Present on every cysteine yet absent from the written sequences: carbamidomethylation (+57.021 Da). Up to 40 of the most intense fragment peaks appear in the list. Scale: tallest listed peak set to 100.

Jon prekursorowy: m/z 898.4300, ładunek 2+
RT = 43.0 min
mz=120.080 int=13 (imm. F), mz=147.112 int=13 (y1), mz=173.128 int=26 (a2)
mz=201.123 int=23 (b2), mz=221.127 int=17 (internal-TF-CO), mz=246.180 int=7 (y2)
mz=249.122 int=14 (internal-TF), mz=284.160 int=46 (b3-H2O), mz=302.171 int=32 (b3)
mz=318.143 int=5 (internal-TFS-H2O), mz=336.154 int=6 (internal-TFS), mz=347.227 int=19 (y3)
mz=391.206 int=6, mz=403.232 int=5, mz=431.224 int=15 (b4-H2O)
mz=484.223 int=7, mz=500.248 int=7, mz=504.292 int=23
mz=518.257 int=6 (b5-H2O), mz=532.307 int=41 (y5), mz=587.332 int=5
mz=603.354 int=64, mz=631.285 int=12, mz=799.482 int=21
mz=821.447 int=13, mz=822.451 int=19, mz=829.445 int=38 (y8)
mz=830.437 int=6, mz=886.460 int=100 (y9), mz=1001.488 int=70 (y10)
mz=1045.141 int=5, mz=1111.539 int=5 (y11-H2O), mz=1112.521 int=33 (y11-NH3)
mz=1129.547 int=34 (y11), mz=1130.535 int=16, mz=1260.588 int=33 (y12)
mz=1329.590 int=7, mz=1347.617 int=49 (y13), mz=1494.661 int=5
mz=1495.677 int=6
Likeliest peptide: SLTFSMQDGPEAGQTVK - near certain, 99%
Mods: none | Molecular formula: C76H122N20O28S | Precursor mass error: -0.2 ppm | Bond coverage: 12 of 16 | From protein: Bis(5'-adenosyl)-triphosphatase (FHIT, P49789) | Protein positions: 77-93 | Precursor neutral mass: 1794.845 Da

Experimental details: Derived from Homo sapiens. Fragmentation used: HCD.